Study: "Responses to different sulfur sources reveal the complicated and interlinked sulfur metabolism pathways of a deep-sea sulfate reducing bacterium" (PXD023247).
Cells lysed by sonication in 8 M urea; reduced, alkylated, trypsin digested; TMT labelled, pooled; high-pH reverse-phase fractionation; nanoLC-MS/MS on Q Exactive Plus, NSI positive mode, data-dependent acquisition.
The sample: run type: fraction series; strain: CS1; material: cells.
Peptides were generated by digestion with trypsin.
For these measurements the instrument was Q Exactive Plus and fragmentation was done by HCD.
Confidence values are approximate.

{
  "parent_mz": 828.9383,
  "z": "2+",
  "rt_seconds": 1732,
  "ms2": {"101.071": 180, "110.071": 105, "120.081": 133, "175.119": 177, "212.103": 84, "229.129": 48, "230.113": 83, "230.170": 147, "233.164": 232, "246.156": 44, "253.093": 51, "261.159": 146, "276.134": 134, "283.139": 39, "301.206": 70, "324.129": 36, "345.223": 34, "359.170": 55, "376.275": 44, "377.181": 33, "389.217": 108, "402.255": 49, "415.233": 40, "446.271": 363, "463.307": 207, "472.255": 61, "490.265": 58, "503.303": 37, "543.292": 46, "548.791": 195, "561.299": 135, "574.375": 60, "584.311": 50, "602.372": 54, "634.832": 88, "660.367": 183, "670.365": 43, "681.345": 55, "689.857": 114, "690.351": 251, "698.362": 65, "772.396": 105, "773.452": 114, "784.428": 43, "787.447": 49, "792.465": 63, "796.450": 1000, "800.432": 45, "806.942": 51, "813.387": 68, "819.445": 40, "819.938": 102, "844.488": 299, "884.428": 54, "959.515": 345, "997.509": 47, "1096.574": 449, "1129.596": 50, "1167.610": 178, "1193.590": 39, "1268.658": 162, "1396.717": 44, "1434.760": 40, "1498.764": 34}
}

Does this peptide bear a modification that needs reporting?
No.

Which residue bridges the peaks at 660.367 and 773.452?
The gap comes to 113.085. The residue that fits is leucine or isoleucine (L/I), residue mass 113.084.

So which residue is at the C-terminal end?
R = arginine.

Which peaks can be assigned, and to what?
175.119 = y(1), 246.156 = y(2), 345.223 = y(3), 446.271 = y(4), 660.367 = y(6), 773.452 = y(7), 844.488 = y(8), 959.515 = y(9), 1167.610 = y(11), 584.311 = y(11)(2+), 1268.658 = y(12), 634.832 = y(12)(2+), 1396.717 = y(13), 772.396 = y(14)(2+), 261.159 = b(2), 389.217 = b(3), 490.265 = b(4), 561.299 = b(5), 698.362 = b(6), 813.387 = b(7), 884.428 = b(8), 997.509 = b(9), 1096.574 = b(10), 548.791 = b(10)(2+), 229.129 = y(2)-NH3, 689.857 = y(13)-H2O(2+), 690.351 = y(13)-NH3(2+), 472.255 = b(4)-H2O, 543.292 = b(5)-H2O, 1193.590 = b(11)-H2O, 233.164 = a(2), 670.365 = a(6), 819.938 = p-H2O(2+), 212.103 = QT-H2O internal, 230.113 = QT internal, 253.093 = HD internal, 276.134 = FQ internal, 324.129 = AHD internal, 359.170 = FQT-H2O internal, 377.181 = FQT internal, 101.071 = Q immonium, 110.071 = H immonium, 120.081 = F immonium

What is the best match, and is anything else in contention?
LFQTAHDAIVDTVAR, 99%